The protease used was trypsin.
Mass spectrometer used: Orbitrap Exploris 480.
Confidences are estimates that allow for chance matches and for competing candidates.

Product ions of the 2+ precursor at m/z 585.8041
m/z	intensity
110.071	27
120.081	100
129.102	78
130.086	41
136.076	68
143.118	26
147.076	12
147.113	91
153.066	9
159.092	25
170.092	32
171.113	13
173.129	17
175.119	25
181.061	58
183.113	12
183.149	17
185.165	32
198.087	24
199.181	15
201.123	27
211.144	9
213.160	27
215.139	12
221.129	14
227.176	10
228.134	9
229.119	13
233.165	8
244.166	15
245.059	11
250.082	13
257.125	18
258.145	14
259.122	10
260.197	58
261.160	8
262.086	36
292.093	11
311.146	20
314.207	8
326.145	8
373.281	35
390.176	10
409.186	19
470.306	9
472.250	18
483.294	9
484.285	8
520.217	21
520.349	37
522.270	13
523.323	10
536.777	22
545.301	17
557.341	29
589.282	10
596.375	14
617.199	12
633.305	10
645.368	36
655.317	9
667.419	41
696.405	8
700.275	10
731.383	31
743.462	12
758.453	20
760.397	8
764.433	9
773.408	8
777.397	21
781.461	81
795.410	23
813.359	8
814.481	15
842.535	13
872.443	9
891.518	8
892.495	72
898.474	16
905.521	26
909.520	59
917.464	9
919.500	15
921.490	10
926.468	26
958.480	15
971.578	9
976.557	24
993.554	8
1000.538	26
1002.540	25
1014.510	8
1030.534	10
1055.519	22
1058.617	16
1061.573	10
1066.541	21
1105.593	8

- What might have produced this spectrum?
  NM[Oxidation]QNFFLLK (prob. 0.99)

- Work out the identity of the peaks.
  147.113: y1 +K, 260.197: y2 +L, 373.281: y3 +L, 520.349: y4 +F, 667.419: y5 +F, 781.461: y6 +N, 909.520: y7 +Q, 262.086: b2 +NM[Oxidation], 129.102: y1-H2O, 130.086: y1-NH3, 764.433: y6-NH3, 892.495: y7-NH3, 198.087: b2-CH4SO, 245.059: b2-NH3, 326.145: b3-CH4SO, 390.176: int(QNF), 409.186: int(NFF), 522.270: int(NFFL), 120.081: imm F

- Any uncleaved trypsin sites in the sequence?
  It has none.